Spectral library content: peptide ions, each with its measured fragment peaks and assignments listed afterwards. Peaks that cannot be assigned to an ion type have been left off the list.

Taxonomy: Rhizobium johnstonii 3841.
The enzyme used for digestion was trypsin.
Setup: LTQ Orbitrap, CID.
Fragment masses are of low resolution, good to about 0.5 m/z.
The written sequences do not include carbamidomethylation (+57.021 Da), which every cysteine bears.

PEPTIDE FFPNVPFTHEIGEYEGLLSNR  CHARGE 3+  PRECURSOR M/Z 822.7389
376.33	12	y3+
377.32	3	y3+ M+1
489.53	9	y4+
602.41	3	y5+
605.42	7	b5+
659.47	18	y6+
724.97	92	y19+++
788.58	8	y7+
839.97	4	b14++
904.43	15	b15++
931.76	37	y16++
951.62	7	y8+
989.72	25	b17++
1038.29	6	y18++
1046.16	35	b18++
1080.68	4	y9+
1086.78	100	y19++
1089.55	11	b19++
1137.63	6	y10+
ID confidence: 0.99